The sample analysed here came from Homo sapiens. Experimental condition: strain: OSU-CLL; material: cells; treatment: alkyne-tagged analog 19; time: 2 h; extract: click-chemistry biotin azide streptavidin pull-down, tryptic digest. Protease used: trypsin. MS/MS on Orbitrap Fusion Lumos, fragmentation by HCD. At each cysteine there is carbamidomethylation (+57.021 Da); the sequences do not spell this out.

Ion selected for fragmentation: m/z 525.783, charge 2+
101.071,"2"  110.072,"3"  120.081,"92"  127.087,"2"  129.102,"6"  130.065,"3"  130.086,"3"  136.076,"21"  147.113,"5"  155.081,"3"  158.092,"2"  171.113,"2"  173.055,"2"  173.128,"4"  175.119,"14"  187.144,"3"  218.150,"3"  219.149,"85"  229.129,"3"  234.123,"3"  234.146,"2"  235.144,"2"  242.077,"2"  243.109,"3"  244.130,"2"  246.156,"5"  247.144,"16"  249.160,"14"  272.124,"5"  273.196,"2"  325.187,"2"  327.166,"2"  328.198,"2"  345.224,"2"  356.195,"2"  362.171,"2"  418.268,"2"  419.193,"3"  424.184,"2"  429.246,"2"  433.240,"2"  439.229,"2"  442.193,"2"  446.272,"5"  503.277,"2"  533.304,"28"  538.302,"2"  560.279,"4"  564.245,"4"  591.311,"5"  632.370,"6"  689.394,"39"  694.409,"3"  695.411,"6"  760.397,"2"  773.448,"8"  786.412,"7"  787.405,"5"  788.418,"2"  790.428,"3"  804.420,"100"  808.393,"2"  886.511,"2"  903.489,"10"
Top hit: FVDGVSTVAR
Assignment confidence: 0.99
Mods: none
Calculated mass: 1049.5506 Da
Share of listed intensity explained: 75%
Backbone bonds with an ion: 9 of 9
Protein match: Structural maintenance of chromosomes protein 2 (SMC2, O95347)
Organism: Homo sapiens
Peaks accounted for: 120.081 Imm-F, 158.092 y1-17, 171.113 internal VA, 173.055 internal DG, 175.119 y1, 219.149 a2, 244.130 internal GVS, 246.156 y2, 247.144 b2, 272.124 internal VDG, 328.198 y3-17, 345.224 y3, 362.171 b3, 419.193 b4, 429.246 y4-17, 446.272 y4, 533.304 y5, 632.370 y6, 689.394 y7, 786.412 y8-18, 787.405 b8-18, 804.420 y8, 903.489 y9